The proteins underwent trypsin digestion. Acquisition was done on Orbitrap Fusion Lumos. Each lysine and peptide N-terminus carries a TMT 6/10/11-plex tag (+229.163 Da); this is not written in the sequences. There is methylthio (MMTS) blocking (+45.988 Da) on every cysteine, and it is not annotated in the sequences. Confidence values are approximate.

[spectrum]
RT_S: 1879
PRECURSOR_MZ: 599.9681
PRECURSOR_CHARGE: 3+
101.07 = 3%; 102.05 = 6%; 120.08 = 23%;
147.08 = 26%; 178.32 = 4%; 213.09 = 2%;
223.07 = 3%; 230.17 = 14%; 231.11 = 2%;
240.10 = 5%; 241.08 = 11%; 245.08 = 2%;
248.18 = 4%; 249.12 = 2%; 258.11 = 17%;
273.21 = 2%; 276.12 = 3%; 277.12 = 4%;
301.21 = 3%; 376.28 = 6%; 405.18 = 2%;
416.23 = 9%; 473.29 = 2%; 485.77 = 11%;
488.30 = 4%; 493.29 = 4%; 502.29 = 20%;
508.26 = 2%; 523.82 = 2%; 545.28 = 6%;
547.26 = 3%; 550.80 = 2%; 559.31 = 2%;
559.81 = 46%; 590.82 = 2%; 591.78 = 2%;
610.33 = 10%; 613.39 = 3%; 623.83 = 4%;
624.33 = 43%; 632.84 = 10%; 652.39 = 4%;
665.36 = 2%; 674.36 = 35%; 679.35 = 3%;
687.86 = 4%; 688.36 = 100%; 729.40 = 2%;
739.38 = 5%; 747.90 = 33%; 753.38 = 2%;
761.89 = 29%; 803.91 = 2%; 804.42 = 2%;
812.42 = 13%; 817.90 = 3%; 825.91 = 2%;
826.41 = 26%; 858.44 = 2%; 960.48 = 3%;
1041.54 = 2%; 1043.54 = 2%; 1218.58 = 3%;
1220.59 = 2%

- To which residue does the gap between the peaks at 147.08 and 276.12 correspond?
  Observed 129.04, residue mass 129.04, matched to glutamate (E).

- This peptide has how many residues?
  The peptide is 11 residues long.

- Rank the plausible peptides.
  ADETKDEQFEQ
Probability: 99%

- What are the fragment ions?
  y1 147.08, y2 276.12, b1 301.21, b2 416.23, b3 545.28, b5(2+) 502.29, b6(2+) 559.81, b7(2+) 624.33, b8(2+) 688.36, b9(2+) 761.89, b10(2+) 826.41, y2-18 258.11, y3-18 405.18, b5-18(2+) 493.29, b6-18(2+) 550.80, b8-18(2+) 679.35, b9-17(2+) 753.38, b10-17(2+) 817.90, a1 273.21, internal-DE 245.08, internal-FE-28 249.12, internal-FE 277.12, internal-KD 473.29, Imm-Q 101.07, Imm-E 102.05, Imm-F 120.08, intact tag 230.17

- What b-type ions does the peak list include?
  b1, b2, b3, b5, b6, b7, b8, b9 and b10.